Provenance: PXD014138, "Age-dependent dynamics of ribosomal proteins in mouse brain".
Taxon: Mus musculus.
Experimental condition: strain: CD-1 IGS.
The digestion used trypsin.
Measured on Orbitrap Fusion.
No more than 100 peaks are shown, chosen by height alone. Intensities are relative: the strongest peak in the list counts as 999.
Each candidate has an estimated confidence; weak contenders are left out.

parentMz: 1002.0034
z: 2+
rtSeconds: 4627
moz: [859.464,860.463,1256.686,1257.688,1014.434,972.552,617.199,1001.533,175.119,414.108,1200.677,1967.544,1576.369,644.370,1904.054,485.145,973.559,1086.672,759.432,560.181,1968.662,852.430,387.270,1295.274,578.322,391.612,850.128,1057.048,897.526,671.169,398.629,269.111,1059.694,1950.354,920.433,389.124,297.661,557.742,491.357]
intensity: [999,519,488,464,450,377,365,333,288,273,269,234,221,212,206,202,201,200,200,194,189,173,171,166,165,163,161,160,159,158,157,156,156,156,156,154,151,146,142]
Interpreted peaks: 175.12 = y1 | 387.27 = y3 | 644.37 = y5 | 859.46 = y7 | 972.55 = y8 | 1256.69 = y11 | 1014.43 = b12-17 | 860.46 = y7 iso1 | 973.56 = y8 iso1 | 1257.69 = y11 iso1
Plausible peptides:
1) C(+57.02)SGGSAGGLGNLISQEQLVR, 0.90
Mods: carbamidomethylation on C1; Monoisotopic mass: 2001.9902 Da; Error: +1.0 ppm; Explained intensity: 43%; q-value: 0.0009; Taxon: Mus musculus; Order taken from the database: C1-L9, G10-L12, S14-Q15, E16-Q17, L18-V19